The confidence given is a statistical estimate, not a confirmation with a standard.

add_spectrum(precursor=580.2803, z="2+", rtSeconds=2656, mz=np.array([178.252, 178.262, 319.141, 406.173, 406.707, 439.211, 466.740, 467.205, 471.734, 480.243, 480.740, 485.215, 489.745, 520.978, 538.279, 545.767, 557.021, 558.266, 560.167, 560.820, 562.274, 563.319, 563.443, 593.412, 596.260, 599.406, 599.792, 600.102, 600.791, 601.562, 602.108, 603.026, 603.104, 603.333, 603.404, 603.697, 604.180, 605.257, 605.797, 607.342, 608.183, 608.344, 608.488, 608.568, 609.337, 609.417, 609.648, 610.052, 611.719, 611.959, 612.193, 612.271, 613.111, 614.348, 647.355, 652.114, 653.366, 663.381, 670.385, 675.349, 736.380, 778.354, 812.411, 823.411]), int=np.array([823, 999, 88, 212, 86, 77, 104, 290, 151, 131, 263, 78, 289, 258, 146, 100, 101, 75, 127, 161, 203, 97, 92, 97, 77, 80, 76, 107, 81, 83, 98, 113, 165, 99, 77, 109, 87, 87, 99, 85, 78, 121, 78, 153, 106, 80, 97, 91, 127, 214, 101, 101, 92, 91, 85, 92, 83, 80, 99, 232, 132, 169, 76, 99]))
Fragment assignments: 319.14 [y2+]; 406.17 [y3+]; 675.35 [y6+]; 812.41 [y7+]; 406.71 [y7++]; 480.24 [y8++]; 485.22 [b4+]; 489.75 [b9++]; 558.27 [y5-H2O+]; 467.21 [b4-H2O+]; 736.38 [b7-H2O+]; 823.41 [b8-H2O+]; 480.74 [b9-H2O++]
Call: EAFHVGISHY (0.99)
PTMs: none; Elemental formula: C54H74N14O15; Cleavages seen: 6 of 9; Protein: Zinc finger protein 416 (ZNF416, Q9BWM5); Protein positions: 206-215; Species: Homo sapiens; Precursor neutral mass: 1158.546 Da; Order taken from the database: E1-A2, V5-I7

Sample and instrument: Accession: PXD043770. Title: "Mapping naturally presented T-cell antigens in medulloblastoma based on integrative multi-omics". Sampled organism(s): Homo sapiens. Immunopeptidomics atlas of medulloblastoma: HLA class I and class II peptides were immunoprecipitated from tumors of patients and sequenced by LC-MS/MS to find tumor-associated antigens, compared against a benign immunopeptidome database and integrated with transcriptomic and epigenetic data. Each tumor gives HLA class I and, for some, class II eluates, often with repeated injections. Conditions of this sample: material: brain tumor tissue; clinical group: medulloblastoma; extract: HLA class I immunoprecipitation (W6/32). Prep note: protease digestion skipped. Measured on Orbitrap Fusion Lumos (CID).